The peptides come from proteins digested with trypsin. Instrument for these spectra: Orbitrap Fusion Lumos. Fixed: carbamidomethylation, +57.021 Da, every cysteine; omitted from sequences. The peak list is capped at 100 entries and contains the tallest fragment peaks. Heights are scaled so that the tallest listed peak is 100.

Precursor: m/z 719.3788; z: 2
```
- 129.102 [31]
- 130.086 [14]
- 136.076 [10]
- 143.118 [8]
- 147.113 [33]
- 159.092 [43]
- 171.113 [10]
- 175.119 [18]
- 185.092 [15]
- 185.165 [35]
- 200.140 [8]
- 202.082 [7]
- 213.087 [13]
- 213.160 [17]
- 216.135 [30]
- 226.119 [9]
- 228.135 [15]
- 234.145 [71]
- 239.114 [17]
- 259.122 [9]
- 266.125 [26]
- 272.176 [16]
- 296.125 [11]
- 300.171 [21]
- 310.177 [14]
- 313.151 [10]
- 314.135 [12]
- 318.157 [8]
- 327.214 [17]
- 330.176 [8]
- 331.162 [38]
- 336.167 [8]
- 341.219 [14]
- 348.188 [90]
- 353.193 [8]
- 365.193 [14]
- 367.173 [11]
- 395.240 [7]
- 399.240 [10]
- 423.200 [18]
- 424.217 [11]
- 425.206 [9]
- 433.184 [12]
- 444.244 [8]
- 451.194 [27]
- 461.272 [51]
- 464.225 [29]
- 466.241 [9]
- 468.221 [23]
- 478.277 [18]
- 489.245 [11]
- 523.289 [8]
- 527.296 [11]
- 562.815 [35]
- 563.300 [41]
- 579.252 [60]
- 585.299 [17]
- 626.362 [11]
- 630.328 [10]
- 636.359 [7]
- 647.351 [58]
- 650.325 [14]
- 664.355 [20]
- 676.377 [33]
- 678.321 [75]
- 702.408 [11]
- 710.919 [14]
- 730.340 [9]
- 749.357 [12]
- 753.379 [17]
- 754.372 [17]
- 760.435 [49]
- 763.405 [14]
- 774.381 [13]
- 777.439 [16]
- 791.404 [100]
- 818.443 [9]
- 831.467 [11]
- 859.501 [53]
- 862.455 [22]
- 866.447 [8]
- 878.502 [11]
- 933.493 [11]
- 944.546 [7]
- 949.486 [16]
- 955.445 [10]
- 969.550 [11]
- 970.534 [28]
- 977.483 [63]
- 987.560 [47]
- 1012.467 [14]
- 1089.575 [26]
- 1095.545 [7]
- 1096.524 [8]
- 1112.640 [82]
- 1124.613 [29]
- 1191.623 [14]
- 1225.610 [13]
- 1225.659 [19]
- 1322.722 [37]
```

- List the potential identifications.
    DPTHQVLWINSK: 99%

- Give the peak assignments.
  147.113: y1, 234.145: y2, 348.188: y3, 461.272: y4, 647.351: y5, 760.435: y6, 859.501: y7, 987.560: y8, 1124.613: y9, 562.815: y9^2, 1225.659: y10, 1322.722: y11, 213.087: b2, 314.135: b3, 451.194: b4, 579.252: b5, 678.321: b6, 791.404: b7, 977.483: b8, 489.245: b8^2, 129.102: y1-H2O, 130.086: y1-NH3, 216.135: y2-H2O, 330.176: y3-H2O, 331.162: y3-NH3, 444.244: y4-NH3, 630.328: y5-NH3, 969.550: y8-H2O, 970.534: y8-NH3, 296.125: b3-H2O, 433.184: b4-H2O, 774.381: b7-NH3, 185.092: a2, 423.200: a4, 650.325: a6, 763.405: a7, 949.486: a8, 185.165: int(VL-CO), 200.140: int(QV-CO), 202.082: int(NS), 213.160: int(VL), 228.135: int(QV), 239.114: int(TH), 266.125: int(HQ), 272.176: int(LW-CO), 300.171: int(LW), 318.157: int(PTH-H2O), 336.167: int(PTH), 341.219: int(QVL), 365.193: int(HQV), 367.173: int(THQ), 399.240: int(VLW), 464.225: int(PTHQ), 466.241: int(THQV), 478.277: int(HQVL), 527.296: int(QVLW), 676.377: int(PTHQVL), 159.092: immonium W

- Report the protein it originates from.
  Dynein intermediate chain 3, ciliary (g.16401, A0A1B6H019, Cuerna arida), residues 263 to 274; the same sequence is also encoded elsewhere (other genes: 1).

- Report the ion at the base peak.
  m/z: 791.404 | Ion: b7 | Description: the first 7 residues (DPTHQVL), charge 1+